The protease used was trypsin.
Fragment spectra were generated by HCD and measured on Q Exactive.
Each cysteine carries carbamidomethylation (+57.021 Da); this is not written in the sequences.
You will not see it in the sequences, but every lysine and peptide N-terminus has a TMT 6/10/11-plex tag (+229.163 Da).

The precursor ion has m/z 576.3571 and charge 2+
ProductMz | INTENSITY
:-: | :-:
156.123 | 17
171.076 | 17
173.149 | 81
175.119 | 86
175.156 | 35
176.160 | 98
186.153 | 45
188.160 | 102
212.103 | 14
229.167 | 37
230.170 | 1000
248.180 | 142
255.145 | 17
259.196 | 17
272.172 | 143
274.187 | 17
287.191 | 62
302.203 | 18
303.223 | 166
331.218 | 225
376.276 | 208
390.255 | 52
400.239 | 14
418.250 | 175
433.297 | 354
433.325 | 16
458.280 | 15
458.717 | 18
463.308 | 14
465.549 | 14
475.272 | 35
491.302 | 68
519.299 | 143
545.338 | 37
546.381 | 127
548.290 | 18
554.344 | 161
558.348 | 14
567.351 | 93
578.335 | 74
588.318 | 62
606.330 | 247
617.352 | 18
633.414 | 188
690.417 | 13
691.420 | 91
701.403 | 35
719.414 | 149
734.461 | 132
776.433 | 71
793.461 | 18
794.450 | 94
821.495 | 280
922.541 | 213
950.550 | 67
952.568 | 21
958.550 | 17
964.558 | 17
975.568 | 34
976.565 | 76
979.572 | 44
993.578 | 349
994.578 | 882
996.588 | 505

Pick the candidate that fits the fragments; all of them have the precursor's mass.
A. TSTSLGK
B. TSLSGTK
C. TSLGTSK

Choice A (TSTSLGK). Looking at matched b and y ions, we get 12 for A, 6 for B and 7 for C.

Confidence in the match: secure
Assigned peaks: cleaved tag 230.170, a1 303.223, b1 331.218, y1 376.276, a2 390.255, b2-H2O 400.239, b2 418.250, y2 433.297, a3 491.302, b3 519.299, y3 546.381, parent-H2O++ 567.351, a4 578.335, b4-H2O 588.318, b4 606.330, y4 633.414, a5 691.420, b5-H2O 701.403, b5 719.414, y5 734.461, b6 776.433, y6 821.495